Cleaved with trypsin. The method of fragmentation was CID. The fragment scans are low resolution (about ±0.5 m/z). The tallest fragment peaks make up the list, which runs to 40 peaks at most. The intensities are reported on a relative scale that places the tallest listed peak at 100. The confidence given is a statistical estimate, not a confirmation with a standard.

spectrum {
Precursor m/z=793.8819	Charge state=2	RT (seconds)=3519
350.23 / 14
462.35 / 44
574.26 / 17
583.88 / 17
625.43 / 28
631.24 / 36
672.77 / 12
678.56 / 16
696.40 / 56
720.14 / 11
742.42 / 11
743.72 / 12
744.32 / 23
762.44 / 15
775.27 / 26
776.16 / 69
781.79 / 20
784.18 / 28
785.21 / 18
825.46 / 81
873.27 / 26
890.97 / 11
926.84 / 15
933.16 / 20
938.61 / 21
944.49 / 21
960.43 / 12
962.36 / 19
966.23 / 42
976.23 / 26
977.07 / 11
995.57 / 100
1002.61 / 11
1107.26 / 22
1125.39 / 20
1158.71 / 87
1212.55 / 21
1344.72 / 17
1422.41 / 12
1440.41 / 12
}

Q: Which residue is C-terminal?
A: Residue: lysine (K).

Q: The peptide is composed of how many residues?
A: 14 residues long.

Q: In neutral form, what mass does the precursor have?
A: Computed: 1585.749 Da. Method: (m/z − 1.00728) × 2.

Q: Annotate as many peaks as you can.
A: y4 at 462.35, y5 at 625.43, y6 at 696.40, y7 at 825.46, y8 at 938.61, y9 at 995.57, y10 at 1158.71, y12 at 1344.72, y12²⁺ at 672.77, b7 at 762.44, b9 at 962.36, b10 at 1125.39, b11 at 1212.55, y6-H2O at 678.56, b5-H2O at 574.26, b6-H2O at 631.24, b7-H2O at 744.32, b9-H2O at 944.49

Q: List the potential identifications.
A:
- ELGEYGLEAYSEVK (high)

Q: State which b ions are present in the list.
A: b7, b9, b10 and b11.